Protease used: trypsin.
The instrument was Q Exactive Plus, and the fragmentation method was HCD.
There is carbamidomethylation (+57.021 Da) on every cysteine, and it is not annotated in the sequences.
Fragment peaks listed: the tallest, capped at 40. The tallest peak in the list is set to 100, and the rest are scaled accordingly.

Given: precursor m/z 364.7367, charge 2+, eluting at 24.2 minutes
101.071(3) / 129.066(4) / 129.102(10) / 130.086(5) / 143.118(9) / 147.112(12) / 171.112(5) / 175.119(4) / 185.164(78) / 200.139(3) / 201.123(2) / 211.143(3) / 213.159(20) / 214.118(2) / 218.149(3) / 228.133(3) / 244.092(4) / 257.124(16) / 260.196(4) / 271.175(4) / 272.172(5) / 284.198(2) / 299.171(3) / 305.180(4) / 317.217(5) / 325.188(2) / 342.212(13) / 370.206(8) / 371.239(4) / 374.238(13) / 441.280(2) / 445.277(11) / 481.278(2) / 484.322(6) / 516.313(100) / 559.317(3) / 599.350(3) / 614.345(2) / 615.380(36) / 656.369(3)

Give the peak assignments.
y1 +K	147.11
y2 +I	260.20
y3 +G	317.22
y4 +G	374.24
y5 +A	445.28
y6 +A	516.31
y7 +V	615.38
b2 +IV	213.16
b3 +A	284.20
y1-H2O	129.10
y1-NH3	130.09
a2	185.16
internal AG-CO	101.07
internal AG	129.07
internal VA-CO	143.12
internal VA	171.11
internal GGI	228.13
internal AAGG	257.12
internal VAAG	299.17

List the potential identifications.
1. IVAAGGIK | 0.99

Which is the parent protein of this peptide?
Long-chain-fatty-acid--CoA ligase (Mp_7g01380, A0AAF6BV11), residues 338 to 345; number of other genes with the same peptide: 1.

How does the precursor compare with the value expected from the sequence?
With a calculated m/z of 364.7369, the error comes to -0.5 ppm.

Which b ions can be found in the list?
b2 and b3.

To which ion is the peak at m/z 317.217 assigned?
The peak at m/z 317.217 comes from y3, that is, the last 3 residues (GIK), charge 1+.